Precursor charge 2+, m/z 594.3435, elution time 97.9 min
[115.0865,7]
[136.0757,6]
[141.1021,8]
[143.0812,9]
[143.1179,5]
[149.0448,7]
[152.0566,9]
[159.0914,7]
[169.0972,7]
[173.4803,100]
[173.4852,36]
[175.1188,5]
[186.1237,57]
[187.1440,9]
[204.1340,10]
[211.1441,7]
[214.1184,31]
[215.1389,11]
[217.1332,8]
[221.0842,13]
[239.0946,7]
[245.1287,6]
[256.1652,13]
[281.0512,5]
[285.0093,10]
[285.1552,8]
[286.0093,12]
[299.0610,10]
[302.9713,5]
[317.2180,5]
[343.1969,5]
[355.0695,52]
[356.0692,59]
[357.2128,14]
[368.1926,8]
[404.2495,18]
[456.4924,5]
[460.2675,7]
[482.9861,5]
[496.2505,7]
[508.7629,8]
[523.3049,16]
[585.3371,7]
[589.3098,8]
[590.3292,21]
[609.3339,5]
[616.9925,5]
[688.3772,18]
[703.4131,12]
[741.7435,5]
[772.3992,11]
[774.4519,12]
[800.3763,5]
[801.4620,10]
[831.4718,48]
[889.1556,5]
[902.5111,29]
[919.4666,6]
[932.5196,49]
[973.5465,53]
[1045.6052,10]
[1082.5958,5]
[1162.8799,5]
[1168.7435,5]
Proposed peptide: AALTGALWSIGK
Match confidence: secure
Elemental formula: C55H90N14O15
Precursor error: +1.2 ppm
Intensity explained: 33%
Backbone bonds with an ion: 9 of 11
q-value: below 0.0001
Protein match: Uncharacterized protein (CHLRE_12g537550v5, A0A2K3D588)
Species: Chlamydomonas reinhardtii
Observed mass: 1186.672 Da
Order not fixed by the main ion series: G11-K12
Labelled peaks: {"y2": 204.13, "y3": 317.22, "y4": 404.25, "y5": 590.33, "y6": 703.41, "y7": 774.45, "y8": 831.47, "y9": 932.52, "y10": 1045.61, "y10++": 523.30, "b2": 143.08, "b3": 256.17, "b4": 357.21, "y2-H2O": 186.12, "a2": 115.09, "prec-H2O++": 585.34, "int. ALTG": 343.20, "immonium W": 159.09}
Probable second peptide in the scan: NVATIVEWVR (2+, m/z 593.83): y1 175.12, b2 214.12, b3 285.16, y3 460.27, y4 589.31, y5 688.38, y6 801.46, y7 902.51, y8 973.55

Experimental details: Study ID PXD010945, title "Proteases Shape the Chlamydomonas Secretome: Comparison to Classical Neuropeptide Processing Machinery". Source species: Chlamydomonas reinhardtii. Experimental condition: material: soluble secretome of mating gametes; extract: SDS-PAGE gel slice, tryptic digest. Protein digestion was performed with trypsin. Which instrument and fragmentation? Orbitrap Fusion and HCD.